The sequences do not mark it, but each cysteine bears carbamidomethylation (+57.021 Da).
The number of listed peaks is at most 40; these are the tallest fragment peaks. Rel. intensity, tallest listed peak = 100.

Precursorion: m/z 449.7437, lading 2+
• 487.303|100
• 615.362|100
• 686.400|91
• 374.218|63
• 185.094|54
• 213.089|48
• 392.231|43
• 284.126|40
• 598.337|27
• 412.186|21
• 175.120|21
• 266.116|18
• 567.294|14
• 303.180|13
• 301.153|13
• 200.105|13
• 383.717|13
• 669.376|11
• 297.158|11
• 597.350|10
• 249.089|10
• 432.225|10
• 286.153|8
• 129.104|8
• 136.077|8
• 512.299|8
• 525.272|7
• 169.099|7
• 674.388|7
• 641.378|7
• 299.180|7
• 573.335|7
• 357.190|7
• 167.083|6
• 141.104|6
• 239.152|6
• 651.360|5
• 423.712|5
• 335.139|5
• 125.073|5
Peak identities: 141.104 = internal PA-CO | 169.099 = internal PA | 175.120 = y1 | 185.094 = a2 | 200.105 = internal AQ | 213.089 = b2 | 266.116 = b3-H2O | 284.126 = b3 | 286.153 = y2-NH3 | 297.158 = internal PAQ | 303.180 = y2 | 357.190 = y3-NH3 | 374.218 = y3 | 383.717 = y7-NH3++ | 392.231 = y7++ | 412.186 = b4 | 487.303 = y4 | 525.272 = b5 | 598.337 = y5-NH3 | 615.362 = y5 | 669.376 = y6-NH3 | 686.400 = y6
Sequence: DPAQLAQR
Estimated confidence: 0.99
Elemental formula: C37H63N13O13
Theoretical neutral mass: 897.4668 Da
Intensity explained: 84%
Bond coverage: 7 of 7
Stretches of unproven order: none

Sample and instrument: This sample is of Homo sapiens origin. Fragmentation | HCD.